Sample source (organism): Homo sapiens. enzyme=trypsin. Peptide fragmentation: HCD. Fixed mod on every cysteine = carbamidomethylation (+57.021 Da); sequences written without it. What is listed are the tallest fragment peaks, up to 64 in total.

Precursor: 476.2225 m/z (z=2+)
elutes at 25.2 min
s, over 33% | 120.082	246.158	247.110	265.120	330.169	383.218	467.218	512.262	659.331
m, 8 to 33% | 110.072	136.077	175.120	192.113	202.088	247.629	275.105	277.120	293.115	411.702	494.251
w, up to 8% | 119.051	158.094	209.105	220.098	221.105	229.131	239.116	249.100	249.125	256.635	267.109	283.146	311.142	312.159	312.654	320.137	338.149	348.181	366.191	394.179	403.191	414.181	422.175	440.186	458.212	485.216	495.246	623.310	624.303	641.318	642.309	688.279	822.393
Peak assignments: {"175.120": "y1 +R", "246.158": "y2 +A", "383.218": "y3 +H", "512.262": "y4 +Q[Deamidated]", "256.635": "y4²⁺", "659.331": "y5 +F", "330.169": "y5²⁺", "822.393": "y6 +Y", "411.702": "y6²⁺", "293.115": "b2 +EY", "440.186": "b3 +F", "158.094": "y1-NH3", "229.131": "y2-NH3", "366.191": "y3-NH3", "494.251": "y4-H2O", "642.309": "y5-NH3", "403.191": "y6-NH3²⁺", "275.105": "b2-H2O", "422.175": "b3-H2O", "688.279": "b5-H2O", "265.120": "a2", "467.218": "precursor-H2O²⁺", "209.105": "internal-HA", "239.116": "internal-Q[Deamidated]H-CO", "249.125": "internal-FQ[Deamidated]-CO", "267.109": "internal-Q[Deamidated]H", "277.120": "internal-FQ[Deamidated]", "283.146": "internal-YF-CO", "311.142": "internal-YF", "338.149": "internal-Q[Deamidated]HA", "414.181": "internal-FQ[Deamidated]H", "485.216": "internal-FQ[Deamidated]HA", "110.072": "immonium H", "120.082": "immonium F", "136.077": "immonium Y"}
Candidates:
* EYFQ[Deamidated]HAR: 0.99
Bonds covered: 6 of 6; From protein: Phytanoyl-CoA hydroxylase-interacting protein (PHYHIP, Q92561); Protein positions: 147-153; Organism: Homo sapiens